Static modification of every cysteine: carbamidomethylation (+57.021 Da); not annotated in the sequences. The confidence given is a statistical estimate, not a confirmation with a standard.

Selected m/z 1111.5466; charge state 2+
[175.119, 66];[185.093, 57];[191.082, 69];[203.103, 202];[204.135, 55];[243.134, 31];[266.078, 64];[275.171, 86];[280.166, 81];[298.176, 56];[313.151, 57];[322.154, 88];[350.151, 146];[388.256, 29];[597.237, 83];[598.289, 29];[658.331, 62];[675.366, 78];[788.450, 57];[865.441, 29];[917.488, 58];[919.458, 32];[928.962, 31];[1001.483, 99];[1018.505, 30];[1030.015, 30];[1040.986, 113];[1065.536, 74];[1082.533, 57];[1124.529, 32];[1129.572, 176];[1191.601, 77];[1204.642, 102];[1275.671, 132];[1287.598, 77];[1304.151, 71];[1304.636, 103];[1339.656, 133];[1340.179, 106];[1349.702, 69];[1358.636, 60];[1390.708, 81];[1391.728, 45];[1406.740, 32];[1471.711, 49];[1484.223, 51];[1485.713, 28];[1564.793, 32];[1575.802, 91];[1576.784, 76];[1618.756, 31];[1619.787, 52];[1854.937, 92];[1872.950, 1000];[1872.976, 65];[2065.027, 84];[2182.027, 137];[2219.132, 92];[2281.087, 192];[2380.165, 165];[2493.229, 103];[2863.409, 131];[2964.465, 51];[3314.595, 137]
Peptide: YWPSLGQDASTVEITADLAGK
Confidence: 0.90
Molecular formula: C99H152N24O34; Monoisotopic mass: 2221.0903 Da; Error: -5.2 ppm; Matched intensity: 41%; Backbone bonds with an ion: 12 of 20; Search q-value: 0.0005; From protein: Nucleoporin Nup133/Nup155-like C-terminal domain-containing protein (NEMVEDRAFT_v1g242878, A7S4X1); Species: Nematostella vectensis; Measured neutral mass: 2221.079 Da; Stretches of unproven order: P3-L5, G6-Q7, S10-V12, T15-D17, G20-K21
Fragment assignments:
mz,ion
204.135,y2
275.171,y3
280.166,internal PSL-H2O
298.176,internal PSL
322.154,a2
350.151,b2
388.256,y4
658.331,y7-NH3
675.366,y7
788.450,y8
917.488,y9
1030.015,y20++
1204.642,y12
1275.671,y13
1287.598,b12-H2O
1390.708,y14
1575.802,y16
1854.937,y19-H2O
1872.950,y19

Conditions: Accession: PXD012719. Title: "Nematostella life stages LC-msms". Origin (species): Nematostella vectensis. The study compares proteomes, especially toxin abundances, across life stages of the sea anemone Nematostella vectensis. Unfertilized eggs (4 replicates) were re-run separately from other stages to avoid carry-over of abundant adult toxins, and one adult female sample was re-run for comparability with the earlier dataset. Digest: trypsin. Recorded on Q Exactive. Note that fragments of known charge are reported as if singly charged.